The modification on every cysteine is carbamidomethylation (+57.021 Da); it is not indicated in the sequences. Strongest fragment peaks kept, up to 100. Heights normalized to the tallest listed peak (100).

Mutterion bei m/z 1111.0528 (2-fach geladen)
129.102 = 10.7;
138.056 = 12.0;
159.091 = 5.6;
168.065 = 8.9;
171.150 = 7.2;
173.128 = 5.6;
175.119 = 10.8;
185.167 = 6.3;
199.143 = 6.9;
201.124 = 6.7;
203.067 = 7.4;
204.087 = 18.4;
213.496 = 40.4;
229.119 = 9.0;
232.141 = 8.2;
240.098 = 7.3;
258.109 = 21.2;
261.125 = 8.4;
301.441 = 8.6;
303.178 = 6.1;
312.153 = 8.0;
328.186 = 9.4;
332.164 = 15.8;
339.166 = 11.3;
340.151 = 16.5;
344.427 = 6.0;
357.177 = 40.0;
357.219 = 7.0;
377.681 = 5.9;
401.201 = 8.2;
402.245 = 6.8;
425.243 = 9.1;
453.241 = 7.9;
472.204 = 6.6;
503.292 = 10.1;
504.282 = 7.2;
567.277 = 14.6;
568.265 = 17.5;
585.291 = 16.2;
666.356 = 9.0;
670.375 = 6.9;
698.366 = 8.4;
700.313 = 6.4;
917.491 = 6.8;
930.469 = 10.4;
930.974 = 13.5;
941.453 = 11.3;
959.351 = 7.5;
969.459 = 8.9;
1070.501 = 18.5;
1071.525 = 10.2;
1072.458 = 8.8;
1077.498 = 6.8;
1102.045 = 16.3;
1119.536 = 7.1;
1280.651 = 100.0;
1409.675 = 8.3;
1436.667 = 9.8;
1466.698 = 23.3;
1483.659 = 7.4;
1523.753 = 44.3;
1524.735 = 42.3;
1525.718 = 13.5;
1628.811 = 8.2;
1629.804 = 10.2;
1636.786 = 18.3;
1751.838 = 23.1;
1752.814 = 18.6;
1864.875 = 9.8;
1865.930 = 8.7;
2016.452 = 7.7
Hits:
1) QEVIDLGGEPITSSEYTGIGR - 0.99
Monoisotopic mass: 2220.0910 Da
Mass error: +0.0 ppm
Cleavages seen: 15 of 20
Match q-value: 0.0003
Peptide ends: one end was not made by the enzyme
What each peak is: 175.119 = y1; 201.124 = internal EV-CO; 229.119 = internal EV; 232.141 = y2; 240.098 = b2-H2O; 258.109 = b2; 328.186 = internal VID; 339.166 = b3-H2O; 340.151 = b3-NH3; 357.177 = b3; 402.245 = y4; 453.241 = b4-NH3; 503.292 = y5; 567.277 = b5-H2O; 568.265 = b5-NH3; 585.291 = b5; 666.356 = y6; 670.375 = a6; 698.366 = b6; 941.453 = b9; 969.459 = y9; 1070.501 = y10; 1102.045 = prec-H2O^2+; 1280.651 = y12; 1409.675 = y13; 1466.698 = y14; 1523.753 = y15; 1636.786 = y16; 1751.838 = y17

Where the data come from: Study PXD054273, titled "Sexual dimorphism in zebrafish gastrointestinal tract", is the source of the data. Origin (species): Danio rerio. The sample: material: gastrointestinal tract. The digestion used trypsin. Note that the data were acquired on Q Exactive HF with HCD fragmentation.